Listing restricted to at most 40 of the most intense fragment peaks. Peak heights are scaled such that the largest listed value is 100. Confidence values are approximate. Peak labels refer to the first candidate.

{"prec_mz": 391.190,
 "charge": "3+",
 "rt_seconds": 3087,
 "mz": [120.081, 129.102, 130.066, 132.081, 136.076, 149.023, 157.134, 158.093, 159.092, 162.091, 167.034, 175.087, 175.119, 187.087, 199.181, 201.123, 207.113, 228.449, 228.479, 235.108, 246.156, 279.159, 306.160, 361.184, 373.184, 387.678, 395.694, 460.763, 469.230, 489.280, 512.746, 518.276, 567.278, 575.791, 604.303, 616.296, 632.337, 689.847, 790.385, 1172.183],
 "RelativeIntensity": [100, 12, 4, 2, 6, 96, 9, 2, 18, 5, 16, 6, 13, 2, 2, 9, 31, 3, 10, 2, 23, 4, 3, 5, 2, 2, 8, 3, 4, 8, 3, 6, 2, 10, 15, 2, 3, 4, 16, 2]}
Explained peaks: 175.119 y1, 246.156 y2, 361.184 y3, 489.280 y4, 604.303 y5, 790.385 y6, 395.694 y6(2+), 469.230 y7(2+), 512.746 y8(2+), 235.108 b2, 158.093 y1-17, 207.113 a2, 120.081 immonium F, 159.092 immonium W
Likeliest peptide: FSFWDKDAR (confidence 0.99)
Modified residues: none
Theoretical neutral mass: 1170.5458 Da
Intensity explained: 53%
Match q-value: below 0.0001
Protein match: mRNA export factor RAE1 (RAE1, P78406)
Residues: 297-305
Measured neutral mass: 1170.548 Da
Order not shown by the fragments: none

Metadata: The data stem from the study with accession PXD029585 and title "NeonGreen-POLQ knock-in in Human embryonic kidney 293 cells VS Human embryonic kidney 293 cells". The sample is from Homo sapiens. Pull-down of endogenously NeonGreen-tagged DNA polymerase theta (Polθ) from nuclear extracts of HEK-293T knock-in cells to identify its binding partners, compared with the same beads incubated in extracts of untagged parental HEK cells. The study addresses how Polθ repairs DNA double-strand breaks in mitosis and interacts with homologous recombination proteins; three independent experiments were analysed. The sample: strain: HEK-293T; material: nuclear extract; extract: mNeonGreen-Trap immunoprecipitation. Protease for the digest: trypsin. MS instrument: Orbitrap Exploris 480 | fragmentation: HCD.